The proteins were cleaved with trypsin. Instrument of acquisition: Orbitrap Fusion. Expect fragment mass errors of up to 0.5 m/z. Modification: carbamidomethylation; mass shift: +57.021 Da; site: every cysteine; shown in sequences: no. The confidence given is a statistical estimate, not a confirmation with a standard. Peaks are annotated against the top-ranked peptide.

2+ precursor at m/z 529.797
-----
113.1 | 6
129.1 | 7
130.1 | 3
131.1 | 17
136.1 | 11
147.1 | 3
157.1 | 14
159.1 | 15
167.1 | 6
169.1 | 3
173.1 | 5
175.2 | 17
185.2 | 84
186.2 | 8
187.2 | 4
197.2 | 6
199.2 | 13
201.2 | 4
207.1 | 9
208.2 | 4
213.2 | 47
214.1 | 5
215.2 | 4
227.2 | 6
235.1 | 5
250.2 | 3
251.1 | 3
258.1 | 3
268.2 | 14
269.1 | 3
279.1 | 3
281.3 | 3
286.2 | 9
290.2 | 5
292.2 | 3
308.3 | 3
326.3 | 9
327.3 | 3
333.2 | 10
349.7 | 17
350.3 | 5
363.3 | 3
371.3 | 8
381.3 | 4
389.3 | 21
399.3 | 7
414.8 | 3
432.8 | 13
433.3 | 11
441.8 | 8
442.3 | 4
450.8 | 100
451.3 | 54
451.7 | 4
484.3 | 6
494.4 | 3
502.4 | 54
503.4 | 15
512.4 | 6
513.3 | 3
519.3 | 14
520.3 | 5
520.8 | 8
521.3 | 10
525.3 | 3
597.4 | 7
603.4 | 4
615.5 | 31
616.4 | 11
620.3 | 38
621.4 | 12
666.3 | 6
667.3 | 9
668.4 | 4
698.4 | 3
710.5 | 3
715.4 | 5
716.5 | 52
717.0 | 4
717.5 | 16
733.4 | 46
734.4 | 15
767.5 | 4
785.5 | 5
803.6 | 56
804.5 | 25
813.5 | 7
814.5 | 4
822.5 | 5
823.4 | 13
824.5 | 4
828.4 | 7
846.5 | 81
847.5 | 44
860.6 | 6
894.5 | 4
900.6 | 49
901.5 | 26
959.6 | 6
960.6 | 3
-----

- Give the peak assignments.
  y1: 175.2
y2: 290.2
y3: 389.3
y4: 502.4
y5: 615.5
y6: 716.5
y7: 803.6
y8: 900.6
y8^2: 450.8
b2: 159.1
y1-H2O: 157.1
y3-H2O: 371.3
y4-H2O: 484.3
y5-H2O: 597.4
y7-H2O: 785.5
a2: 131.1
prec-H2O^2: 520.8
y4 isotope: 503.4
y5 isotope: 616.4
y7 isotope: 804.5
y8 isotope: 901.5

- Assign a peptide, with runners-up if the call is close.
  #1 GTPSTILVDR (99%)

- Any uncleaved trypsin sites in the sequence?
  Zero.